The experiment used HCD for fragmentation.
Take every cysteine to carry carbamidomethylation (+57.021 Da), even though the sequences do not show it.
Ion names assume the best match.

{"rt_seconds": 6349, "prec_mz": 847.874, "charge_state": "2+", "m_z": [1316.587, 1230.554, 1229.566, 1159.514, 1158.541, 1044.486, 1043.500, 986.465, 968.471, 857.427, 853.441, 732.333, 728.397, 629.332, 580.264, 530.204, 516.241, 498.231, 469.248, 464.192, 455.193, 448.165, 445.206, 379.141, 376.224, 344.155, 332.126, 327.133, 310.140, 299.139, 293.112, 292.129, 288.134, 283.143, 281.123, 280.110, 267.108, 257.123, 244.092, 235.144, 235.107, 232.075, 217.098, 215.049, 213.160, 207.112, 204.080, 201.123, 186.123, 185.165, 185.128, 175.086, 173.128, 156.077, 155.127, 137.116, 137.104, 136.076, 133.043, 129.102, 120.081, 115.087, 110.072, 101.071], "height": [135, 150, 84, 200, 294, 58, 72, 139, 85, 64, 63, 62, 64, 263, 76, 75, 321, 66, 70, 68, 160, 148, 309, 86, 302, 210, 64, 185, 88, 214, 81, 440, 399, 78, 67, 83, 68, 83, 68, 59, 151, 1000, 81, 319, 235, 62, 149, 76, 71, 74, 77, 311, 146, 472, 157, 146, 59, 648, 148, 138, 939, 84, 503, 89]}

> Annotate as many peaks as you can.
156.077 is y1 +H; 257.123 is y2 +T; 344.155 is y3 +S; 445.206 is y4 +T; 516.241 is y5 +A; 629.332 is y6 +L; 728.397 is y7 +V; 857.427 is y8 +E; 986.465 is y9 +E; 1043.500 is y10 +G; 1158.541 is y11 +N[Deamidated]; 1229.566 is y12 +A; 1316.587 is y13 +S; 732.333 is y14^2+ +F; 232.075 is b2 +AC; 379.141 is b3 +F; 498.231 is y5-18; 968.471 is y9-18; 448.165 is b4-18; 204.080 is a2; 185.128 is internal LA; 185.165 is internal VL-28; 207.112 is internal FS-28; 213.160 is internal VL; 217.098 is internal FS-18; 235.107 is internal FS; 244.092 is internal AN[Deamidated]G; 110.072 is immonium H; 120.081 is immonium F; 133.043 is immonium C(cam)

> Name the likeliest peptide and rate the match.
ACFSAN[Deamidated]GEEVLATSTH
Reliability: 99%